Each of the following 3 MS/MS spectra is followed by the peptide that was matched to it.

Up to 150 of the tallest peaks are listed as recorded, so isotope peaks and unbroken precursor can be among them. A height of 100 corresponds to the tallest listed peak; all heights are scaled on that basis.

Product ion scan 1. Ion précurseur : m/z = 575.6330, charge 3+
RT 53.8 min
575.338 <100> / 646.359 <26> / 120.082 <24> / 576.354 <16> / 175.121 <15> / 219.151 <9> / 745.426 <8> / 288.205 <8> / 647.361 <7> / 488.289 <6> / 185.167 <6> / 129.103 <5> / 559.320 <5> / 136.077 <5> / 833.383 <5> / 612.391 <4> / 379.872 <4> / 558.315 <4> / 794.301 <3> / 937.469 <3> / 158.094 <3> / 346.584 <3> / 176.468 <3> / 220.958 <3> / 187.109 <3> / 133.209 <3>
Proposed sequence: VFDKDGNGFVSAAELR
Est. probability: 90%
Runners-up: nothing close
PTMs: none
Elemental formula: C76H117N21O25
Organism: Homo sapiens
Precursor neutral mass: 1723.877 Da
Peak assignments:
Imm-F: 120.082
y1-NH3: 158.094
y1: 175.121
int(VS): 187.109
a2: 219.151
y2: 288.205
y4: 488.289
y5: 559.320
y6: 646.359
y6 iso1: 647.361
y7: 745.426
b8: 833.383

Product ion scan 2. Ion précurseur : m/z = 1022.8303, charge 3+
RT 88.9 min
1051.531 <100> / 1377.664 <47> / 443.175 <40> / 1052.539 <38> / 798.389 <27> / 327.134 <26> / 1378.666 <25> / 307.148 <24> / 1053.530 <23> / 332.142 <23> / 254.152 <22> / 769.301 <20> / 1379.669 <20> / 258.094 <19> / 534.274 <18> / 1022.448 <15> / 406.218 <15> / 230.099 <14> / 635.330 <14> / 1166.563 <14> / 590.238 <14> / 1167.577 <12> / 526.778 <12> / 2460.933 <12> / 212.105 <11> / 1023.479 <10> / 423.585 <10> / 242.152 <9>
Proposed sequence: GTLQGLVSWGTFPC[Carbamidomethyl]GQPNDPGVYTQVC[Carbamidomethyl]K
Est. probability: 90%
Runners-up: nothing close
PTMs: carbamidomethylation on C14 and carbamidomethylation on C27
Elemental formula: C135H204N36O42S2
Organism: Homo sapiens
Precursor neutral mass: 3065.469 Da
Peak assignments:
int(PN): 212.105
int(PC[Carbamidomethyl]-CO): 230.099
int(LQ): 242.152
b3-H2O: 254.152
int(PC[Carbamidomethyl]): 258.094
y2: 307.148
int(PND): 327.134
y3: 406.218
int(PC[Carbamidomethyl]GQ): 443.175
y4: 534.274
y5: 635.330
y6: 798.389
y9: 1051.531
y9 iso1: 1052.539
y10: 1166.563
y10 iso1: 1167.577
y12: 1377.664
y12 iso1: 1378.666
y12 iso2: 1379.669

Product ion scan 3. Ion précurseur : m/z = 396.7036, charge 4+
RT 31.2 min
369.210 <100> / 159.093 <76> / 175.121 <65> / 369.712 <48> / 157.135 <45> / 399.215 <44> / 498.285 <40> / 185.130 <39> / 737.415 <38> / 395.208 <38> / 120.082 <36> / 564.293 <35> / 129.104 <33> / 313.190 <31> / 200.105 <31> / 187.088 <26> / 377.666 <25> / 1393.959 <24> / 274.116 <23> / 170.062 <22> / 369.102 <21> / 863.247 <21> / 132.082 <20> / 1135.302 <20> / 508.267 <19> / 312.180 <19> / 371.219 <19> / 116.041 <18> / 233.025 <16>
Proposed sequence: LAQENGWGVMVSHR
Est. probability: 90%
Runners-up: nothing close
PTMs: none
Elemental formula: C68H106N22O20S
Organism: Homo sapiens
Precursor neutral mass: 1582.785 Da
Peak assignments:
a2: 157.135
Imm-W: 159.093
y1: 175.121
b2: 185.130
int(AQ): 200.105
y2: 312.180
b3: 313.190
y3: 399.215
y4: 498.285

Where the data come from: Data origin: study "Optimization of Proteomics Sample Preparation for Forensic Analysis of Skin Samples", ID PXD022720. organism=Homo sapiens. Conditions of this sample: material: epidermal skin (pooled from donors); extract: ProteaseMAX surfactant; time: 16 h trypsin digestion; digestion temperature: 37 °C. Enzyme: trypsin. MS used: Q Exactive.